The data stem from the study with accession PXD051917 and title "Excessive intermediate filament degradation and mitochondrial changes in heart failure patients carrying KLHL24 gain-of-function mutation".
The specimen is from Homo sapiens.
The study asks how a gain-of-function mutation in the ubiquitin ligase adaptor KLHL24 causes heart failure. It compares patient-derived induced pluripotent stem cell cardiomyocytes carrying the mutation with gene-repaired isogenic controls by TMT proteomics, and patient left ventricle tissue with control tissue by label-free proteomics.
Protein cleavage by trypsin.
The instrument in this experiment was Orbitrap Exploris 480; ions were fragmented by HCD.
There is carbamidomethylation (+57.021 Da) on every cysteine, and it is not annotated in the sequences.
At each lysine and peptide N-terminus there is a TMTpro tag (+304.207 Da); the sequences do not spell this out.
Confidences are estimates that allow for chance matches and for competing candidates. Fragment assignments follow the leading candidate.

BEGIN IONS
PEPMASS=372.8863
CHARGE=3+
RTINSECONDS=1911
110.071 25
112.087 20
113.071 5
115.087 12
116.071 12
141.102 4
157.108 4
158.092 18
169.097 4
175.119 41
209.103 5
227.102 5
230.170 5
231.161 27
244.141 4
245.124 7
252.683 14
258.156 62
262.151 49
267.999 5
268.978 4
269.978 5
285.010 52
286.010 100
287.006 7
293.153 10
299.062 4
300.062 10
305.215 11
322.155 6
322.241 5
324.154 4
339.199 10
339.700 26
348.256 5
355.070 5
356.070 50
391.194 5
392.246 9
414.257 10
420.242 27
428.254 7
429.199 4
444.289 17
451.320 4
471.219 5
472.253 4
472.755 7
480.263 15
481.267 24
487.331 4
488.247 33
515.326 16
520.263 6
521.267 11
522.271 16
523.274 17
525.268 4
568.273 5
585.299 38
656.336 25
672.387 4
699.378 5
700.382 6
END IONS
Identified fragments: {"175.119": "y1", "262.151": "y2", "391.194": "y3", "488.247": "y4", "585.299": "y5", "293.153": "y5²⁺", "656.336": "y6", "231.161": "b1²⁺", "428.254": "b5²⁺", "157.108": "y1-H2O", "158.092": "y1-NH3", "244.141": "y2-H2O", "245.124": "y2-NH3", "471.219": "y4-NH3", "568.273": "y5-NH3", "515.326": "b2-NH3", "324.154": "int PPE", "112.087": "immonium R-NH3", "305.215": "whole tag"}
Proposed sequence: RAPPESR (almost certain, 99%)
PTMs: only the fixed ones; Chemical formula: C41[13C]7H82N14[15N]2O14; Matched intensity: 34%; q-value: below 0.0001; Protein: Thiosulfate sulfurtransferase (TST, Q16762); Observed mass: 1115.637 Da; Stretches of unproven order: none